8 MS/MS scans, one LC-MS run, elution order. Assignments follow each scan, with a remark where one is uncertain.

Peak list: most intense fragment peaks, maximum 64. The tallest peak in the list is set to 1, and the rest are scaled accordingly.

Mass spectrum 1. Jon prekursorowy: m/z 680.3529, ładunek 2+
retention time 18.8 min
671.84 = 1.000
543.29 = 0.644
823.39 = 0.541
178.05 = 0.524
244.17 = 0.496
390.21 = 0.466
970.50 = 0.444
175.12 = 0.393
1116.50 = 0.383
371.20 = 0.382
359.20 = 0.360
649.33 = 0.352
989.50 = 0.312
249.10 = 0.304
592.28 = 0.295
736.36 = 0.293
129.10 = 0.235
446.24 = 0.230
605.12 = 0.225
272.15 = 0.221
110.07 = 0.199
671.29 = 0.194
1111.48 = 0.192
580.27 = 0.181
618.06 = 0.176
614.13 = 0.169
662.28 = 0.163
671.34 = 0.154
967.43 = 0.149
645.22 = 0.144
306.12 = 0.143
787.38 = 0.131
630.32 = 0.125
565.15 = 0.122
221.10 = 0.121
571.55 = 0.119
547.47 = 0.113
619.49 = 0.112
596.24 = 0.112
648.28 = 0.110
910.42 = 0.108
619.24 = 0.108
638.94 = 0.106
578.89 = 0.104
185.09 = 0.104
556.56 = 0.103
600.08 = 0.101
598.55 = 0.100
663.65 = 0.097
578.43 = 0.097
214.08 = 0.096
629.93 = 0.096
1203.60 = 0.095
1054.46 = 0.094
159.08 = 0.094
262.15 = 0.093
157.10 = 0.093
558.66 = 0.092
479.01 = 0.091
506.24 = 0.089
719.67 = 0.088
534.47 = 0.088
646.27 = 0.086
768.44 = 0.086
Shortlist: {"RVDQLK[Formyl]SDQSR": "85%", "other": "15%"}
Backbone bonds with an ion: 6 of 10
Source protein: Keratin, type II cytoskeletal 1 (KRT1, P04264)
Neutral mass: 1358.691 Da
Order not fixed by the main ion series: V2-D3, Q4-K6, S7-D8
Annotated peaks: 671.84 (p-NH3++), 390.21 (y3), 970.50 (b8), 175.12 (y1), 371.20 (b3), 989.50 (y8), 671.34 (p-H2O++), 1203.60 (y10), 262.15 (y2), 768.44 (b6)

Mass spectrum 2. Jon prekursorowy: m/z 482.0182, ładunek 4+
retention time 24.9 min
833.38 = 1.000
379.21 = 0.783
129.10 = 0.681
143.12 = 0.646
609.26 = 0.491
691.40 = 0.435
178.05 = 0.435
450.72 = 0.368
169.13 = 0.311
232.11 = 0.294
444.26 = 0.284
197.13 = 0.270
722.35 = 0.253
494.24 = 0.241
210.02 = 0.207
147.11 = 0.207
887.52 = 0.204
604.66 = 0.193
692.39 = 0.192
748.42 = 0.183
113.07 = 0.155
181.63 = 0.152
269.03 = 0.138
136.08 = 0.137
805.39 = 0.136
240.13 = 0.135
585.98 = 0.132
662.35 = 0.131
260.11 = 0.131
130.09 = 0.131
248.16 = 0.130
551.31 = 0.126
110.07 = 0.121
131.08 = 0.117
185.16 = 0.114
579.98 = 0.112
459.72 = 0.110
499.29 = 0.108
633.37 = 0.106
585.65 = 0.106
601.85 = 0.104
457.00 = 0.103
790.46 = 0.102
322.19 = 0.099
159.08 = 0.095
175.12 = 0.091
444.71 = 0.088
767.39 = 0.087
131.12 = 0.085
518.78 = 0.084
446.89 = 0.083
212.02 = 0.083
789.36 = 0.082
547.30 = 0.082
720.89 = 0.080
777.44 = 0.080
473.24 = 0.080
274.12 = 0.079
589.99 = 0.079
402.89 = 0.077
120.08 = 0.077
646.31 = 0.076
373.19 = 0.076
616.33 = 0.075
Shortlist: {"LC[Carbamidomethyl]VLH[Carbamidomethyl]EKTPVSEKVTK": "35%", "LC[Carbamidomethyl]VLHE[Carbamidomethyl]KTPVSEKVTK": "20%", "LC[Carbamidomethyl]VLHEK[Carbamidomethyl]TPVSEKVTK": "10%", "[Carbamidomethyl]-LC[Carbamidomethyl]VLHEKTPVSEKVTK": "5%", "other": "30%"}
The fragments leave the site open.
Neutral mass: 1924.044 Da
Annotated peaks for the leading candidate: 379.21 (b9+++), 129.10 (y1-H2O), 691.40 (y6), 444.26 (y8++), 147.11 (y1), 887.52 (y8), 604.66 (y15+++), 662.35 (b5-H2O), 130.09 (y1-NH3), 248.16 (y2), 551.31 (y14+++), 110.07 (imm(H)), 790.46 (y7), 274.12 (b2), 373.19 (b3)

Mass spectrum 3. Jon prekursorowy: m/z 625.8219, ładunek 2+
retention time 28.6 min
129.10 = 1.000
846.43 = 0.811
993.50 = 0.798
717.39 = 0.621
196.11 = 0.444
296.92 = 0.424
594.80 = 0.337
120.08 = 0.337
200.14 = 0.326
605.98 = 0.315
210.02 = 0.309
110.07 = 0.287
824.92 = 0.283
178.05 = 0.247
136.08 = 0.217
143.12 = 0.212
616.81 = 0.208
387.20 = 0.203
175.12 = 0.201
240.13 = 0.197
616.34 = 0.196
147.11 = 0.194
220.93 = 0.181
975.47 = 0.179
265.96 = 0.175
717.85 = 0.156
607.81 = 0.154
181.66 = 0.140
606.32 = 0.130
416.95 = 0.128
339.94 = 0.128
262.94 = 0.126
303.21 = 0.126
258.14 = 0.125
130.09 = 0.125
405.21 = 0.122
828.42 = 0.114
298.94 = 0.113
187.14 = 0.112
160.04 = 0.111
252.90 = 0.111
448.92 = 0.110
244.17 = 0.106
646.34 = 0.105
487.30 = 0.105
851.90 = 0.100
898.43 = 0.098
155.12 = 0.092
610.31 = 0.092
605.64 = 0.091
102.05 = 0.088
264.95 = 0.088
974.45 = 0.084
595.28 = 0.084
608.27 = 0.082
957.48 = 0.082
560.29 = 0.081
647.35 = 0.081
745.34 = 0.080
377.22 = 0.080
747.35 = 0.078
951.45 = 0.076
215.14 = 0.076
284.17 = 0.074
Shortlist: {"[Formyl]-TKFETEQALR": "65%", "TK[Formyl]FETEQALR": "20%", "T[Formyl]KFETEQALR": "10%"}
The fragments leave the site open.
Neutral mass: 1249.629 Da
Annotated peaks for the leading candidate: 846.43 (y7), 993.50 (y8), 717.39 (y6), 120.08 (imm(F)), 616.81 (p-H2O++), 387.20 (b3-H2O), 175.12 (y1), 240.13 (b2-H2O), 616.34 (y5), 258.14 (b2), 405.21 (b3), 828.42 (y7-H2O), 487.30 (y4), 102.05 (a1), 377.22 (a3)

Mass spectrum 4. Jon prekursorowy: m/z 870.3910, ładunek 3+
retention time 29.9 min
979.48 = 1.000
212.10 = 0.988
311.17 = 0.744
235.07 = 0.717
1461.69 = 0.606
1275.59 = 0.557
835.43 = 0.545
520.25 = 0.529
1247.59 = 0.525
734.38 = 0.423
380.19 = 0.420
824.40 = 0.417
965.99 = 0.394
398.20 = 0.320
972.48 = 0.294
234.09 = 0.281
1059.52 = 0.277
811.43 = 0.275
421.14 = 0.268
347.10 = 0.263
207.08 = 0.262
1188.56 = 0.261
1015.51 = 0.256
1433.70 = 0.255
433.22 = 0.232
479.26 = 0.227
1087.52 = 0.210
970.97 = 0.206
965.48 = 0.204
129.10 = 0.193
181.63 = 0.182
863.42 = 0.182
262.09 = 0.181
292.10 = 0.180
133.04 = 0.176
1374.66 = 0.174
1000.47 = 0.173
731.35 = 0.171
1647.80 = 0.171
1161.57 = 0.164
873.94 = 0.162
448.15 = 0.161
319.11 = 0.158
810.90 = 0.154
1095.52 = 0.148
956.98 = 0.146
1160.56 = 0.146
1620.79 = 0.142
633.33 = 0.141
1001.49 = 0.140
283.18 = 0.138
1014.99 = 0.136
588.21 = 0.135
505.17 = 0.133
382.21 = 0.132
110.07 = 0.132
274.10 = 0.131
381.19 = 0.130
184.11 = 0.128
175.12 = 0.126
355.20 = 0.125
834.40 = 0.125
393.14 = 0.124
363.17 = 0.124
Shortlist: {"M[Oxidation]SGEC[Carbamidomethyl]APNVSVSVSTS[Formyl]HTTISGGGSR": "30%", "M[Oxidation]SGEC[Carbamidomethyl]APNVSVSVS[Formyl]TSHTTISGGGSR": "25%", "M[Oxidation]SGEC[Carbamidomethyl]APNVSVSVST[Formyl]SHTTISGGGSR": "20%", "other": "25%"}
The fragments leave the site open.
Neutral mass: 2608.151 Da
Annotated peaks for the leading candidate: 979.48 (y20++), 212.10 (internal PN), 311.17 (internal PNV), 235.07 (b2), 1461.69 (y15), 1275.59 (y13), 835.43 (y9), 520.25 (y6), 734.38 (y8), 824.40 (y17++), 398.20 (internal PNVS), 972.48 (y10), 421.14 (b4), 347.10 (internal GEC[Carbamidomethyl]), 207.08 (a2), 1188.56 (y12), 433.22 (y5), 1087.52 (y11), 970.97 (y20-NH3++), 292.10 (b3), 133.04 (imm(C(cam))), 1374.66 (y14), 731.35 (y15++), 1647.80 (y17), 873.94 (y18++), 633.33 (y7), 1014.99 (y21++), 588.21 (b6-CH4SO), 382.21 (internal APNV), 110.07 (imm(H)), 274.10 (internal SGE), 184.11 (internal PN-CO), 175.12 (y1), 393.14 (a4)

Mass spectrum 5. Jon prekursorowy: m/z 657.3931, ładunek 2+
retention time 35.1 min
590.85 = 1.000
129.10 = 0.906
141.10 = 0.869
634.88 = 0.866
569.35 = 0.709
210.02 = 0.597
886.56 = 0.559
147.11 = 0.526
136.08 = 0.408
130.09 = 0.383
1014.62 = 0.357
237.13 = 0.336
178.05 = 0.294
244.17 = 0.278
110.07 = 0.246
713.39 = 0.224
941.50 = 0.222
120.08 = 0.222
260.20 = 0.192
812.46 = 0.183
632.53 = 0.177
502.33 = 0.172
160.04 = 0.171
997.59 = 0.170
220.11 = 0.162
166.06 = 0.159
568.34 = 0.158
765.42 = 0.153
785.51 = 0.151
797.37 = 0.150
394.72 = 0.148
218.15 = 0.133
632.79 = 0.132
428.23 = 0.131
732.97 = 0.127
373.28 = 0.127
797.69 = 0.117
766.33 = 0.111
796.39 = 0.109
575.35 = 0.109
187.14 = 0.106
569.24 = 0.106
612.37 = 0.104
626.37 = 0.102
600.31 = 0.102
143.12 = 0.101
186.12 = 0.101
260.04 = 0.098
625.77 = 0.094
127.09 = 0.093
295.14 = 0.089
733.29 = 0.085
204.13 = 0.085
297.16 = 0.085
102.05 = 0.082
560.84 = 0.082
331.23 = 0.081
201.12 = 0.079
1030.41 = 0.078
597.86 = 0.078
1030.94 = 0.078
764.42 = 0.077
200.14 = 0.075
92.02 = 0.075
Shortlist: {"[Carbamidomethyl]-VDRTVDVVLLK": "65%", "other": "35%"}
Neutral mass: 1312.772 Da
Annotated peaks: 129.10 (a1), 886.56 (y8), 147.11 (y1), 130.09 (y1-NH3), 941.50 (b8), 260.20 (y2), 785.51 (y7), 428.23 (b3), 373.28 (y3)

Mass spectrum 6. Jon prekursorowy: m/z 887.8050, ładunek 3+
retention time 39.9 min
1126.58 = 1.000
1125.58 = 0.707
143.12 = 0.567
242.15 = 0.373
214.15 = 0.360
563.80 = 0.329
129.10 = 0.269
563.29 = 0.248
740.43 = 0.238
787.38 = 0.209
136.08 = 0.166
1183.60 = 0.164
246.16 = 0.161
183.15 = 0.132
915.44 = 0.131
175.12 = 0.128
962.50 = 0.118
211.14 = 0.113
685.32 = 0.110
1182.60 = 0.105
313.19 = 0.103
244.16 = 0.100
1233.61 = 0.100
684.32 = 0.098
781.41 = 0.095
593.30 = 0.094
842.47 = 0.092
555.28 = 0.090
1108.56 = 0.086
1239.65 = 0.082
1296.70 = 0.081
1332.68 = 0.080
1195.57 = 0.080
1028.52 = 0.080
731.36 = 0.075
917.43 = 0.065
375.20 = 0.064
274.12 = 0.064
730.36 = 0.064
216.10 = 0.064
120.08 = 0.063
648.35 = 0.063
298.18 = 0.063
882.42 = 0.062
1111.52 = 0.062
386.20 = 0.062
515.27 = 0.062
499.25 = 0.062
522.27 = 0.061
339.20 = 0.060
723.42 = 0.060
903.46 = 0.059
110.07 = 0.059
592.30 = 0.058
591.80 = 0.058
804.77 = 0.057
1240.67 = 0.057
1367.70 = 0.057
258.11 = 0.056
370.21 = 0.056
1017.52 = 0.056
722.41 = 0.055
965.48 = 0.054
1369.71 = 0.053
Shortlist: {"[Carbamidomethyl]-IAAGEKIPLSQEEIPLQGHAFEAR": "75%", "other": "25%"}
Neutral mass: 2660.393 Da
Annotated peaks: 1125.58 (y10), 143.12 (a1), 242.15 (b2), 214.15 (a2), 563.80 (y10++ iso1), 563.29 (y10++), 740.43 (b7), 787.38 (y7), 246.16 (y2), 183.15 (internal IP-CO), 915.44 (y8), 175.12 (y1), 211.14 (internal IP), 313.19 (b3), 684.32 (internal PLSQEE), 593.30 (y5), 555.28 (internal PLSQE), 1108.56 (y10-NH3), 1028.52 (y9), 375.20 (y3), 730.36 (y6), 216.10 (internal SQ), 120.08 (imm(F)), 298.18 (internal PLS), 386.20 (internal AGEK), 499.25 (b5), 522.27 (y4), 339.20 (internal PLQ), 110.07 (imm(H)), 1367.70 (y12), 258.11 (internal QE), 370.21 (b4), 722.41 (b7-H2O)

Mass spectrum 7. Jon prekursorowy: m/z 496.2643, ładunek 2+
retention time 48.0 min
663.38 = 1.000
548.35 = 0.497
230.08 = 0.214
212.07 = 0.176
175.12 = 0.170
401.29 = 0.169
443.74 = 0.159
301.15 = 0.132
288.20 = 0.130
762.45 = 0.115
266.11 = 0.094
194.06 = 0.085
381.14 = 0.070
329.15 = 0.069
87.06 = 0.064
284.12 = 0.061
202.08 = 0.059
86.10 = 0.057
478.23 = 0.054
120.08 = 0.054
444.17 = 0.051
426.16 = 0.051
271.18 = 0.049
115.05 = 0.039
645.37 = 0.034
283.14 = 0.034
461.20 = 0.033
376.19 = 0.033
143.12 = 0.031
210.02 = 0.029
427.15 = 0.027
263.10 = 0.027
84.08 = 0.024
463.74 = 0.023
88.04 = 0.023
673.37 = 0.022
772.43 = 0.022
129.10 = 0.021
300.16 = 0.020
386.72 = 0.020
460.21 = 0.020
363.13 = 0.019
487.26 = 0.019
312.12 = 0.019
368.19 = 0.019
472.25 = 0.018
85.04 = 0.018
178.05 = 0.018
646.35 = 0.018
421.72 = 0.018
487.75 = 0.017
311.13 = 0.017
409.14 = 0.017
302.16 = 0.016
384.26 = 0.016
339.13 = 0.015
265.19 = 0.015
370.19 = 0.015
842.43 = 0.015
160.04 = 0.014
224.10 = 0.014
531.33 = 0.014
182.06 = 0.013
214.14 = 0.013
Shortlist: {"[Formyl]-SNVDFLLR": "85%", "other": "15%"}
Backbone bonds with an ion: 6 of 7
Source protein: Methylcrotonoyl-CoA carboxylase subunit alpha, mitochondrial (Mccc1, Q99MR8)
Neutral mass: 990.514 Da
Order not fixed by the main ion series: S1-N2
Annotated peaks: 663.38 (y5), 548.35 (y4), 230.08 (b2), 212.07 (b2-H2O), 175.12 (y1), 401.29 (y3), 301.15 (a3), 288.20 (y2), 762.45 (y6), 329.15 (b3), 87.06 (imm(N)), 202.08 (a2), 86.10 (imm(L/I)), 120.08 (imm(F)), 444.17 (b4), 426.16 (b4-H2O), 271.18 (y2-NH3), 645.37 (y5-H2O), 376.19 (internal DFL), 427.15 (b4-NH3), 263.10 (internal DF), 88.04 (a1), 487.26 (p-H2O++), 312.12 (b3-NH3), 646.35 (y5-NH3), 487.75 (p-NH3++), 311.13 (b3-H2O), 384.26 (y3-NH3), 531.33 (y4-NH3)

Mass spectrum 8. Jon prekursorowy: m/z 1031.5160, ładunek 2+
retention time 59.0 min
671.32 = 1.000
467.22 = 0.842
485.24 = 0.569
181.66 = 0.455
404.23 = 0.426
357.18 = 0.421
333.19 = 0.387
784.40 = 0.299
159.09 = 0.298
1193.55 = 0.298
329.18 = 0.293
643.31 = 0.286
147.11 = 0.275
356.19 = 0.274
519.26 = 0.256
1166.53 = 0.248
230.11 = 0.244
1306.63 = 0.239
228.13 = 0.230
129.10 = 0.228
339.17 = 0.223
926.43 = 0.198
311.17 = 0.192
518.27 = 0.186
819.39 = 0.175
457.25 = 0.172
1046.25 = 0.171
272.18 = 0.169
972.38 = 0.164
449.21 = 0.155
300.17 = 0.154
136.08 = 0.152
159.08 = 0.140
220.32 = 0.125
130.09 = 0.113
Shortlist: {"[Formyl]-INTQWLLTSGTTEANAWK": "85%", "other": "15%"}
Backbone bonds with an ion: 9 of 17
Source protein: Streptavidin (P22629)
Neutral mass: 2061.017 Da
Order not fixed by the main ion series: I1-T3, L7-T11, T12-A14
Annotated peaks: 671.32 (b5), 467.22 (b4-H2O), 485.24 (b4), 404.23 (y3), 357.18 (b3), 333.19 (y2), 784.40 (b6), 159.09 (imm(W)), 329.18 (a3), 643.31 (a5), 147.11 (y1), 230.11 (internal TQ), 228.13 (a2), 129.10 (y1-H2O), 339.17 (b3-H2O), 518.27 (y4), 819.39 (y7), 272.18 (internal WL-CO), 300.17 (internal WL), 159.08 (internal GT), 130.09 (y1-NH3)

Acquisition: organism=Mus musculus. Recorded for this sample: material: keratinocytes; genotype: Cre-inducible TurboID-MAP3K1 transgenic. The proteins were cleaved with trypsin. Instrument used: Orbitrap Eclipse. Fragmentation used: HCD.